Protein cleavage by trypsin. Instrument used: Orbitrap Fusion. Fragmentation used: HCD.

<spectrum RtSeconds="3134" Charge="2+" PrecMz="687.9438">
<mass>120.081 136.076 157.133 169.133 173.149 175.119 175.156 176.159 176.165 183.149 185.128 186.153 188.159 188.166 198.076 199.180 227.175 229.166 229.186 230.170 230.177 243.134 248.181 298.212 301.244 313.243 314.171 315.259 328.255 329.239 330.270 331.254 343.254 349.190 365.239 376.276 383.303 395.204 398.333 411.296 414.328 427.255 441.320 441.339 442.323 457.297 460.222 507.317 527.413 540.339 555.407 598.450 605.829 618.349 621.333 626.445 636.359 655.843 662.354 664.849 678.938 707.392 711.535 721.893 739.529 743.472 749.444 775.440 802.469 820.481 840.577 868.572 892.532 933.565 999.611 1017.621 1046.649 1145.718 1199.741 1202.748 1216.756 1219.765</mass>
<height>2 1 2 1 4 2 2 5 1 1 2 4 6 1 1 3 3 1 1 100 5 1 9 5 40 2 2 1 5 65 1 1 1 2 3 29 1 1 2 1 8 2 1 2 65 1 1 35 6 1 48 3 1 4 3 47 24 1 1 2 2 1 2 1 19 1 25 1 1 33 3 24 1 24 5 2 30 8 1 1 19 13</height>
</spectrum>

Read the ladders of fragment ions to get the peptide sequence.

The precursor m/z of 687.9438 at charge 2+ translates to a neutral mass of 1373.873 Da.

The y series is read from the C-terminus and starts from water plus a proton (19.018):
y1 376.276: +357.258 = K(+229.16)
y2 507.317: +131.041 = M
y3 636.359: +129.042 = E
y4 749.444: +113.085 = L/I
y5 820.481: +71.037 = A
y6 933.565: +113.084 = L/I
y7 1046.649: +113.084 = L/I
End of the y ladder to MH+: 328.23 = V with the terminal +229.16

The b series goes from the N-terminus, and its starting value is a proton (1.007):
b1 329.239: +328.232 = V with the terminal +229.16
b2 442.323: +113.084 = L/I
b3 555.407: +113.084 = L/I
b4 626.445: +71.038 = A
b5 739.529: +113.084 = L/I
b6 868.572: +129.043 = E
b7 999.611: +131.039 = M
Difference between MH+ less water and the last b ion: 357.26 = K(+229.16)

With a calculated mass of 1373.872 Da, [TMT6plex]-VLLALEMK[TMT6plex] is the matched peptide. Caveat: nothing in these steps tells L from I.

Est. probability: 99%
Assigned peaks: 157.133 [int. LA-CO] | 185.128 [int. LA] | 199.180 [int. LL-CO] | 227.175 [int. LL] | 230.170 [whole tag] | 243.134 [int. LE] | 298.212 [int. LLA] | 301.244 [a1] | 314.171 [int. ALE] | 329.239 [b1] | 376.276 [y1] | 411.296 [int. LLAL] | 414.328 [a2] | 427.255 [int. LALE] | 442.323 [b2] | 507.317 [y2] | 527.413 [a3] | 555.407 [b3] | 598.450 [a4] | 618.349 [y3-H2O] | 626.445 [b4] | 636.359 [y3] | 678.938 [parent-H2O²⁺] | 711.535 [a5] | 739.529 [b5] | 749.444 [y4] | 802.469 [y5-H2O] | 820.481 [y5] | 840.577 [a6] | 868.572 [b6] | 933.565 [y6] | 999.611 [b7] | 1046.649 [y7]